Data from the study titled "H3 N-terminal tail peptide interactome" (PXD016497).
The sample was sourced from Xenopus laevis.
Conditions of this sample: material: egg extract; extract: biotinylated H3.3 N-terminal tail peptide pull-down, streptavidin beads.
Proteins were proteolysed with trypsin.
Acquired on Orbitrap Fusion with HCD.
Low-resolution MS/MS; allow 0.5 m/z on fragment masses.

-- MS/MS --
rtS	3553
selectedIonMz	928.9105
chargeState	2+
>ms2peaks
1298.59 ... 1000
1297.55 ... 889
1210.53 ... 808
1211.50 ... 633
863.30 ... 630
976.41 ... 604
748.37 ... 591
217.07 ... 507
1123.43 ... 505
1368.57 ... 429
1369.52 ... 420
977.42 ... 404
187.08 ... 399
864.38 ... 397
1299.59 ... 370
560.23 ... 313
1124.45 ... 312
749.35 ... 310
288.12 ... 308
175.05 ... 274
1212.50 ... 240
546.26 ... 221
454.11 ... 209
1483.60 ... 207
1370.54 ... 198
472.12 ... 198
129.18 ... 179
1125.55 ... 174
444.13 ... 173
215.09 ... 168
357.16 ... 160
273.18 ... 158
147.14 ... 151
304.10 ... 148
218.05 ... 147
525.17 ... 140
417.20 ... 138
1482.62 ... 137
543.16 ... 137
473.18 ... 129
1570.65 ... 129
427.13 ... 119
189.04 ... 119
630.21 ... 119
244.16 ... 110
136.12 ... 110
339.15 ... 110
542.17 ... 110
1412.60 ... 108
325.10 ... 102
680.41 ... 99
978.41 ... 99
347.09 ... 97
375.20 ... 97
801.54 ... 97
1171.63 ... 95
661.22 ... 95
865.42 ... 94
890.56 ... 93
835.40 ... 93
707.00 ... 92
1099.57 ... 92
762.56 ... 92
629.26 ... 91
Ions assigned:
| m/z | ion |
|---|---|
| 175.05 | y1 |
| 304.10 | y2 |
| 417.20 | y3 |
| 546.26 | y4 |
| 661.22 | y5 |
| 748.37 | y6 |
| 863.30 | y7 |
| 976.41 | y8 |
| 1123.43 | y9 |
| 1210.53 | y10 |
| 1297.55 | y11 |
| 1368.57 | y12 |
| 1482.62 | y13 |
| 217.07 | b2 |
| 288.12 | b3 |
| 375.20 | b4 |
| 560.23 | b6 |
| 357.16 | b4-H2O |
| 472.12 | b5-NH3 |
| 542.17 | b6-H2O |
| 543.16 | b6-NH3 |
| 629.26 | b7-H2O |
| 630.21 | b7-NH3 |
| 189.04 | a2 |
| 347.09 | a4 |
| 749.35 | y6 M+1 |
| 864.38 | y7 M+1 |
| 977.42 | y8 M+1 |
| 1124.45 | y9 M+1 |
| 1211.50 | y10 M+1 |
| 1369.52 | y12 M+1 |
Top candidate: TDASNASSFLDSDELER [0.99]
Modifications: none | Chemical formula: C75H117N21O34 | Theoretical neutral mass: 1855.8072 Da | Mass error: -0.4 ppm | Neutral mass: 1855.806 Da